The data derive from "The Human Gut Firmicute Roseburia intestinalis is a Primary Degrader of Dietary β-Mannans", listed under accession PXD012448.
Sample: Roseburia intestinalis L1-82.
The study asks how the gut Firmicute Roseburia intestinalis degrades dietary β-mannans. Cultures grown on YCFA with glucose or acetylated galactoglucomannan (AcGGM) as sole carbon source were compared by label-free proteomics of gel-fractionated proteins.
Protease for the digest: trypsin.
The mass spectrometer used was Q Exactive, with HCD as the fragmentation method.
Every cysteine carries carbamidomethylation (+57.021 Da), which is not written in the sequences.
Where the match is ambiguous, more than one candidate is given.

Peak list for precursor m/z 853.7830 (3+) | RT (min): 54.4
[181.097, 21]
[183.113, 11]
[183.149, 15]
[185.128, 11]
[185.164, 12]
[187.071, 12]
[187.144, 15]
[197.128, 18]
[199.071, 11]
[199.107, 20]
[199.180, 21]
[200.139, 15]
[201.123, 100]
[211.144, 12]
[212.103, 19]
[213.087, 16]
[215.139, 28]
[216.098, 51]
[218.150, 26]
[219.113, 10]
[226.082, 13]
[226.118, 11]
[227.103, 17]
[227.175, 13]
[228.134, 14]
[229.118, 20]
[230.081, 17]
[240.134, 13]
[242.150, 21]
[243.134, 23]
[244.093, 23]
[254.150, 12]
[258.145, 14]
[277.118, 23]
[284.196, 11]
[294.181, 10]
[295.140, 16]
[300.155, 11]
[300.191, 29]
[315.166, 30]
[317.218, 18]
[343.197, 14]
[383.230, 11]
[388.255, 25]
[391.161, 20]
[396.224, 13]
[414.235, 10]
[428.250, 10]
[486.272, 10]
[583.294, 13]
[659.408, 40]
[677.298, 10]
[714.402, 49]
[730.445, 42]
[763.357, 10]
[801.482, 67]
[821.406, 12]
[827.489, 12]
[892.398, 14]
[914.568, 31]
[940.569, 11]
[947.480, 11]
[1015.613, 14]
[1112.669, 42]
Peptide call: TVVWNGPM(ox)GVFENPTLAAGTIAVAK
Reliability: 99%
Other candidates: none found
Modifications: oxidation on M8; Molecular formula: C116H183N29O34S; Calculated monoisotopic mass: 2558.3203 Da; Bonds covered: 12 of 24; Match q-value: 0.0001; Protein: Phosphoglycerate kinase (pgk, C7GDN2); Species: Roseburia intestinalis; Measured neutral mass: 2558.327 Da; Residues the ladder does not order: T1-V2, N5-N13, G19-I21, A24-K25
Annotated peaks: 201.123 b2, 801.482 y9, 1112.669 y12, 730.445 y8, 659.408 y7, 914.568 y10, 300.191 b3, 218.150 y2, 388.255 y4, 242.150 internal-AVA, 391.161 internal-FEN, 317.218 y3, 200.139 y2-H2O, 343.197 internal-AGTI, 1015.613 y11, 383.230 internal-PTLA, 284.196 internal-IAV, 183.113 b2-H2O, 486.272 b4, 677.298 internal-PM(ox)GVFE